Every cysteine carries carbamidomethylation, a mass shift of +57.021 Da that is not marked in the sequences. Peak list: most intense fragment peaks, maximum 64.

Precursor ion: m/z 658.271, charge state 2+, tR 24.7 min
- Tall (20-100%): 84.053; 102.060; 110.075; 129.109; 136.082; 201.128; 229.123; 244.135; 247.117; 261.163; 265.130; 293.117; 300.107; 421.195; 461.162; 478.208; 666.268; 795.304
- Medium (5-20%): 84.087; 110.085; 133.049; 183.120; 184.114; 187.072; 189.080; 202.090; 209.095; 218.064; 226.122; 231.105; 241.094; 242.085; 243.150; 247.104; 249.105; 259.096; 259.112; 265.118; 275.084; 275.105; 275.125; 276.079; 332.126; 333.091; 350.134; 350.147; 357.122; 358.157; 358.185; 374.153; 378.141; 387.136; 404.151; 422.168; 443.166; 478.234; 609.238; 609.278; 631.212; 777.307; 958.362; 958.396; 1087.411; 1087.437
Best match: VEEYEGMGCNK
Confidence: 99%
Bond coverage: 7 of 10
Observed mass: 1314.527 Da
Peaks accounted for: y(3) at 421.195, y(4) at 478.208, y(5) at 609.238, y(6) at 666.268, y(7) at 795.304, y(8) at 958.362, y(9) at 1087.411, b(2) at 229.123, b(3) at 358.157, y(3)-NH3 at 404.151, y(7)-H2O at 777.307, internal-YEG at 350.134

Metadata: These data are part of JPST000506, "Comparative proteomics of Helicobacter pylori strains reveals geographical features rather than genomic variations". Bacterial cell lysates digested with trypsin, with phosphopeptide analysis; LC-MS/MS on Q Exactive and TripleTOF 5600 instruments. Experimental condition: organism: Helicobacter pylori. Proteolysis was carried out with trypsin.